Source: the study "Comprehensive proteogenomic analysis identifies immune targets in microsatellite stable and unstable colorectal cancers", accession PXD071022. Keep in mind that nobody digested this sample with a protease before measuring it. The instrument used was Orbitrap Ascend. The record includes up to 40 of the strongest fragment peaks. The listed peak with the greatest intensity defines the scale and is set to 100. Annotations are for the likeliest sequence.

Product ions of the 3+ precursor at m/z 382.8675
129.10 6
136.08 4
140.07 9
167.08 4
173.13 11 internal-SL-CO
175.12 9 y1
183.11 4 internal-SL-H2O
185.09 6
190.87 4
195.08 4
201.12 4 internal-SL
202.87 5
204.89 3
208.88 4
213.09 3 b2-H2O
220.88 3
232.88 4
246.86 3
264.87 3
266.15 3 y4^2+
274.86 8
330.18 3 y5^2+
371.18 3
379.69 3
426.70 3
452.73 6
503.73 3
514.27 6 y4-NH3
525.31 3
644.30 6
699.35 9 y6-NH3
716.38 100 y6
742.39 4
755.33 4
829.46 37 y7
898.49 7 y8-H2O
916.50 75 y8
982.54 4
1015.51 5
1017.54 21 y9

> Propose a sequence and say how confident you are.
ETSLGQARER (prob. 99%)

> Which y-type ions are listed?
y1, y4, y5, y6, y7, y8 and y9.

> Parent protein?
Nestin (NES, P48681), residues 201 to 210.

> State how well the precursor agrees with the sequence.
The calculated m/z is 382.8669, so the error is +1.5 ppm.